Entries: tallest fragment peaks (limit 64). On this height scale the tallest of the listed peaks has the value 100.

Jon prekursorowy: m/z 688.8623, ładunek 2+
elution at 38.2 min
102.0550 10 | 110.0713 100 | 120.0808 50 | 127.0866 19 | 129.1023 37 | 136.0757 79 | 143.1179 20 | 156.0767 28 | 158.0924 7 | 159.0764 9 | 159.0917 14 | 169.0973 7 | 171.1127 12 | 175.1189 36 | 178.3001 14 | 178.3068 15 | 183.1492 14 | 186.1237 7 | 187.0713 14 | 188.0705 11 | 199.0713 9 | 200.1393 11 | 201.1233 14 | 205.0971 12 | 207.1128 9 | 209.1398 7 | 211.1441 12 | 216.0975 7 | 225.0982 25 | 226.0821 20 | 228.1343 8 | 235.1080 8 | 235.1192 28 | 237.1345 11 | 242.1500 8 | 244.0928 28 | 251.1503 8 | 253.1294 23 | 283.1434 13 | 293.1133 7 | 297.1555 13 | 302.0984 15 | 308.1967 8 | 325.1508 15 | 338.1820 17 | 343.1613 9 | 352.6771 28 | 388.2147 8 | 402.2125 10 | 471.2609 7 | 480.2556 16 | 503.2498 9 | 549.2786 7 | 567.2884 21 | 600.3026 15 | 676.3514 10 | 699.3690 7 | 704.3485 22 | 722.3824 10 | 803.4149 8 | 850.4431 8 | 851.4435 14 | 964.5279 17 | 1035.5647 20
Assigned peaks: y1 175.1189, y2 338.1820, y4 480.2556, y6 722.3824, y7 850.4431, b2 244.0928, b3 343.1613, y1-NH3 158.0924, b2-H2O 226.0821, b3-H2O 325.1508, a1 102.0550, a2 216.0975, immonium Y 136.0757
Shortlist:
1. ENVALQLEAAYR [99%]
Modifications: none; Precursor mass error: +0.3 ppm; Share of listed intensity explained: 24%; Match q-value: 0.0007; From protein: ATP synthase subunit b (O3P69_016111, A0AAW0TA60); Neutral mass: 1375.710 Da; Residues whose order the peaks leave open: E1-N2, A4-L5, L7-E8

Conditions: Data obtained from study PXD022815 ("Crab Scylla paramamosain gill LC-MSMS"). The analysed material came from Scylla paramamosain. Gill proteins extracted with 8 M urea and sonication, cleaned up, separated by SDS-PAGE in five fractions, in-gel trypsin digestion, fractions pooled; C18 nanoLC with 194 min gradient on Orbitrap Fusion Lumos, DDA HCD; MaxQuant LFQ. Digestion of the proteins employed trypsin. Instrument: Orbitrap Fusion Lumos (fragmentation by HCD).